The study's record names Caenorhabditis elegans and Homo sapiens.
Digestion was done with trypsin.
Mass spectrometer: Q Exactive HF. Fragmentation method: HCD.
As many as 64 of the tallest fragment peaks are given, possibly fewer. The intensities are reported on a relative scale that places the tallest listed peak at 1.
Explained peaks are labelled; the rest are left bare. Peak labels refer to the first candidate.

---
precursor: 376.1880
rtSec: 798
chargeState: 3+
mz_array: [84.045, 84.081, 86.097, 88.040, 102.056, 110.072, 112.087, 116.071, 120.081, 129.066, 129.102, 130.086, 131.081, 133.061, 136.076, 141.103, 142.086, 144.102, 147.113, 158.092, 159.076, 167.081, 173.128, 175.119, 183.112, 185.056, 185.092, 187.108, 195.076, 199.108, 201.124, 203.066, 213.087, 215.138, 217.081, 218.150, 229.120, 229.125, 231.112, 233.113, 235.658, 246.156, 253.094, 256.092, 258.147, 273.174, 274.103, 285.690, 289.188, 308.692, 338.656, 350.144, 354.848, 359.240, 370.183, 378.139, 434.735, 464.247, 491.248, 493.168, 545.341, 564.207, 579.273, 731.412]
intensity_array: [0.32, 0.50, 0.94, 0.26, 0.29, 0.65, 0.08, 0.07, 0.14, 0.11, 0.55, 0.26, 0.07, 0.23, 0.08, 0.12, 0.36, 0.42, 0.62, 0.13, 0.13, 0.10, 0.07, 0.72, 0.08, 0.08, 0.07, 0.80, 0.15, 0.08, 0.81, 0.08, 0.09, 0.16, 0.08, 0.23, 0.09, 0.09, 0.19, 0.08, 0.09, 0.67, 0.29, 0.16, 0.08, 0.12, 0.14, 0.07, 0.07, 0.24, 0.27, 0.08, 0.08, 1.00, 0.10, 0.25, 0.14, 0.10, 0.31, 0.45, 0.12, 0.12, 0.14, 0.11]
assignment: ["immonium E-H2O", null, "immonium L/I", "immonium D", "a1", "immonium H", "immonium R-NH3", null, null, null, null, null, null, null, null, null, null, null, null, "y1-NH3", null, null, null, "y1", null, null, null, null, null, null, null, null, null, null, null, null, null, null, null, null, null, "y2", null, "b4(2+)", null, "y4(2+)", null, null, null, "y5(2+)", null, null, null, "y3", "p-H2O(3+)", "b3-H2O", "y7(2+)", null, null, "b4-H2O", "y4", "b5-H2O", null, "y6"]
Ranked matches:
#1 EEHDAK[Carboxymethyl]IAR, probability 75%